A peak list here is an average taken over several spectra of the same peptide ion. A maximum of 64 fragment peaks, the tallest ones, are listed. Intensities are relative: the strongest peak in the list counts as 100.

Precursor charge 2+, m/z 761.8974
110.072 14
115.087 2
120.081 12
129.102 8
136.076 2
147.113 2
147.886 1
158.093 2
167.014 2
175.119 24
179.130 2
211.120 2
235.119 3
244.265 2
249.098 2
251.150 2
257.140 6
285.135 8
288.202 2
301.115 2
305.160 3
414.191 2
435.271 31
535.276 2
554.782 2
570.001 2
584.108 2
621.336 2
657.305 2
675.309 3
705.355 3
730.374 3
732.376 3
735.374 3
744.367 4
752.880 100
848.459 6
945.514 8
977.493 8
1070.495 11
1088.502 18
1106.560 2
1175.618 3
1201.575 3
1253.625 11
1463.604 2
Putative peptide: RLYTPMYYFLR
Estimated probability: 90%
Molecular formula: C74H107N17O16S | Matched intensity: 63% | Backbone bonds with an ion: 4 of 10 | Protein: Olfactory receptor 6E1 (Or6e1, Q9Z1V0) | Location: 52-62 | Residues whose order the peaks leave open: R1-L2, Y3-Y8
Peak annotations: 120.081 is immonium F; 136.076 is immonium Y; 158.093 is y1-NH3; 175.119 is y1; 288.202 is y2; 435.271 is y3; 752.880 is precursor-H2O 2+; 1070.495 is b8-H2O; 1088.502 is b8; 1253.625 is y9

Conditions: The biological material was derived from Mus musculus. Fragmentation: HCD.